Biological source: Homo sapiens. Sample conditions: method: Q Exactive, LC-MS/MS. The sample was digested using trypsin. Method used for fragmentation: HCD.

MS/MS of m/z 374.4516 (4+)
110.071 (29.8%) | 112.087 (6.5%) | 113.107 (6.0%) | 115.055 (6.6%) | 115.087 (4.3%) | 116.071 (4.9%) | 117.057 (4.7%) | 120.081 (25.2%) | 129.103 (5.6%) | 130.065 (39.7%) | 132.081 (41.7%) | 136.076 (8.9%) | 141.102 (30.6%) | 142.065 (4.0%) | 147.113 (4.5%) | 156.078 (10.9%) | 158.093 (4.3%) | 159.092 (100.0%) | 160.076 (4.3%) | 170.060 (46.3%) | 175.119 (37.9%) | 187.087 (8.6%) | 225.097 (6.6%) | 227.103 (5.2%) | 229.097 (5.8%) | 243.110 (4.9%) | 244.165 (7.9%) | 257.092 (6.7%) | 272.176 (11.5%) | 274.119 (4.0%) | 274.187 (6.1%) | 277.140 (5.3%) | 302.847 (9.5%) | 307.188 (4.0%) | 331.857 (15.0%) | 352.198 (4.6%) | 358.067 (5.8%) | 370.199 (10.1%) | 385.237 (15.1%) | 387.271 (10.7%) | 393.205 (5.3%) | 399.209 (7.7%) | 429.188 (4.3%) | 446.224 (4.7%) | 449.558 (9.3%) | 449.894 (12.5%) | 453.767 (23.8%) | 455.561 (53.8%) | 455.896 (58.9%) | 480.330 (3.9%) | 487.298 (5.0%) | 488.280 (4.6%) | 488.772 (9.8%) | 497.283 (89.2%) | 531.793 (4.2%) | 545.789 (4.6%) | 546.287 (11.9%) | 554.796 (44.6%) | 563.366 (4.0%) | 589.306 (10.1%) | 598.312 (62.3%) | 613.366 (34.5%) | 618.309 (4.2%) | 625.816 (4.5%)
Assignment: LWSN(deam)SHRPELVR (99%)
Mods: deamidation on N4
Monoisotopic mass: 1493.7739 Da
Backbone bonds with an ion: 9 of 11
Species: Homo sapiens
Measured neutral mass: 1493.777 Da
Fragment ions:
175.119,y1
274.187,y2
387.271,y3
613.366,y5
307.188,y5 2+
385.237,y6 2+
453.767,y7 2+
302.847,y7 3+
497.283,y8 2+
331.857,y8 3+
554.796,y9 2+
370.199,y9 3+
598.312,y10 2+
399.209,y10 3+
158.093,y1-NH3
488.280,y8-H2O 2+
488.772,y8-NH3 2+
545.789,y9-H2O 2+
546.287,y9-NH3 2+
589.306,y10-H2O 2+
272.176,a2
225.097,internal-SH
227.103,internal-PE
274.119,internal-WS
110.071,immonium H
112.087,immonium R-NH3
159.092,immonium W